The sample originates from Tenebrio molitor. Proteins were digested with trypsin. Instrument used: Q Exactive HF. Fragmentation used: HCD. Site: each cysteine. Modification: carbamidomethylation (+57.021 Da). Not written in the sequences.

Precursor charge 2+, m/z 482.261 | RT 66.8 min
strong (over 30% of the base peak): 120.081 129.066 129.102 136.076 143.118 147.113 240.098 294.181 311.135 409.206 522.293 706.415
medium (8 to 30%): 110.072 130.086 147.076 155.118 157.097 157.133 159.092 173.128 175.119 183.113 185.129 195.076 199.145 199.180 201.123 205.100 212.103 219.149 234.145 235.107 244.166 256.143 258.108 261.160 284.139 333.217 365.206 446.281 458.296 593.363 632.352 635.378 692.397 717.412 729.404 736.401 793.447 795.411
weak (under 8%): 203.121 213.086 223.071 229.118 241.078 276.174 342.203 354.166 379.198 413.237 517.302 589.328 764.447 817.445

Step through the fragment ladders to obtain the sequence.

The 2+ precursor ion, m/z 482.261, has neutral mass 962.507 Da.

The y ladder begins at 19.018 (water plus a proton) and is read from the C-terminus:
y1 147.113: +128.095 = K
y2 294.181: +147.068 = F
y3 409.206: +115.025 = D
y4 522.293: +113.087 = L/I
y5 635.378: +113.085 = L/I
y6 706.415: +71.037 = A
Spacing between the final y ion and MH+: 257.10 = perhaps A + W, or C(+57.02) + P, or E + Q (order unknown)

From these steps alone: [257.10 Da]ALLDFK. L is written for L/I.

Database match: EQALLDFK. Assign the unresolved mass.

Gap 257.10 -> EQ (257.101)
Whole peptide: calculated 962.507 Da, measured 962.507.

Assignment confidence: secure
Annotation: Imm-F 120.08, y2+ 294.18, b2-H2O+ 240.10, y1-H2O+ 129.10, y1+ 147.11, b3-H2O+ 311.14, y6+ 706.42, y4+ 522.29, y3+ 409.21, y1-NH3+ 130.09, y5+ 635.38, b2+ 258.11, int LLD 342.20, int ALLD 413.24, y7-NH3+ 817.45